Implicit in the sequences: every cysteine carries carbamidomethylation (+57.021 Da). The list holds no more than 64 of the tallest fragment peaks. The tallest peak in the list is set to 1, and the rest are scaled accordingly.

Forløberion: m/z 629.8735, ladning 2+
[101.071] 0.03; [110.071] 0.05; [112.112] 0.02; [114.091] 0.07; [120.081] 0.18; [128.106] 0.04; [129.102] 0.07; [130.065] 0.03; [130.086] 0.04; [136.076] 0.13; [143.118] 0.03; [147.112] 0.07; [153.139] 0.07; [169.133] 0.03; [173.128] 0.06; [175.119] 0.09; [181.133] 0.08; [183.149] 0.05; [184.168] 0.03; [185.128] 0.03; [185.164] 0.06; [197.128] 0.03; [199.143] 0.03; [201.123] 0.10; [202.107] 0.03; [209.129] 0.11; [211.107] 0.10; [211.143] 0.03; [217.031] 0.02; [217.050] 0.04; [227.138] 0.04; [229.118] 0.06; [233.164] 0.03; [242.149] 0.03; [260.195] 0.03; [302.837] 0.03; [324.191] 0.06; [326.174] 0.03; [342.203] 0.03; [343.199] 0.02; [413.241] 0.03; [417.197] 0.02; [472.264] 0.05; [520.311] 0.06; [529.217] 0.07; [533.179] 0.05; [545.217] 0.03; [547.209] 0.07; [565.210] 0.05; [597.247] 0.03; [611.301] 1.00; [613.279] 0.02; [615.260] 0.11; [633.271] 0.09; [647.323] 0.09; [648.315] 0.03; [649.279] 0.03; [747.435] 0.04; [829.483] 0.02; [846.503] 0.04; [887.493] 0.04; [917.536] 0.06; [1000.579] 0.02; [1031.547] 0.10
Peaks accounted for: 147.112 (y1) | 260.195 (y2) | 520.311 (y4) | 747.435 (y6) | 846.503 (y7) | 917.536 (y8) | 229.118 (b2) | 342.203 (b3) | 413.241 (b4) | 129.102 (y1-H2O) | 130.086 (y1-NH3) | 829.483 (y7-NH3) | 211.107 (b2-H2O) | 324.191 (b3-H2O) | 114.091 (a1) | 201.123 (a2) | 136.076 (imm. Y)
Candidate: [Acetyl]-VSLAVLNPYIK (prob. 0.85)
PTMs: acetylation on the N-terminus; Molecular formula: C60H99N13O16; Share of listed intensity explained: 24%; Bonds covered: 7 of 10; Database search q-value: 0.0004; Protein match: ATP synthase peripheral stalk subunit OSCP, mitochondrial (Atp5po, Q9DB20); Residues: 74-84; Taxon: Mus musculus; Order not fixed by the main ion series: V1-S2, L6-N7, P8-Y9

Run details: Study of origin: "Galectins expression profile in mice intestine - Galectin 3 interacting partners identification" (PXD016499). Organism: Mus musculus. Conditions of this sample: strain: C57BL/6; material: jejunum enterocytes. Protease used: trypsin. Fragmented using HCD.